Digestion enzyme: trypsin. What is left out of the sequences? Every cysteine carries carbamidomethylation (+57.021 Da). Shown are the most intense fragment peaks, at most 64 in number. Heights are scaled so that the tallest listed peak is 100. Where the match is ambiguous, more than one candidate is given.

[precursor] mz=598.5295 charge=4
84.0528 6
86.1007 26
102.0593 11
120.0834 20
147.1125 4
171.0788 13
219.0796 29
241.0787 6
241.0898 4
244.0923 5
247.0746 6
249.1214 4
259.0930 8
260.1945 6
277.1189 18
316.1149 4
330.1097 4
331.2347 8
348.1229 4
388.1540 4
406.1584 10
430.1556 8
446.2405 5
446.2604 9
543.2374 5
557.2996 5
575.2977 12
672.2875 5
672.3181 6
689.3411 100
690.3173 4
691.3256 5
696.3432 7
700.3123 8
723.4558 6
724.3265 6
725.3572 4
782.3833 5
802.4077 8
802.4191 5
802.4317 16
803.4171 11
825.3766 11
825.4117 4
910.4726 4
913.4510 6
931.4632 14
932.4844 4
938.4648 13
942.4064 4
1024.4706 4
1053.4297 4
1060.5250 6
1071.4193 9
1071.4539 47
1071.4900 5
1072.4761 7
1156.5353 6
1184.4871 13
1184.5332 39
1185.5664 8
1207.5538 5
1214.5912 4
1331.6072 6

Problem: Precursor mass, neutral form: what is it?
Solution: 2390.089 Da, i.e. (m/z − 1.00728) × 4.

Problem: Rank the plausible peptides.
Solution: DMTIAHLCEIFEEINEDALK
Confidence in the match: very strong
Lower-ranked matches: none found

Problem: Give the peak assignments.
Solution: 120.0834: imm F, 147.1125: y_1, 219.0796: a_2, 241.0787: internal-EE-H2O, 244.0923: internal-NE, 247.0746: b_2, 249.1214: internal-FE-CO, 259.0930: internal-EE, 260.1945: y_2, 277.1189: internal-FE, 316.1149: internal-EDA, 330.1097: b_3-H2O, 331.2347: y_3, 348.1229: b_3, 406.1584: internal-FEE, 430.1556: internal-NEDA, 446.2604: y_4, 557.2996: y_5-H2O, 575.2977: y_5, 672.3181: y_6-NH3, 689.3411: y_6, 725.3572: y_12++, 782.3833: b_7, 802.4317: y_7, 913.4510: y_8-H2O, 931.4632: y_8, 942.4064: b_8, 1053.4297: b_9-H2O, 1060.5250: y_9, 1071.4539: b_9, 1184.5332: b_10, 1331.6072: b_11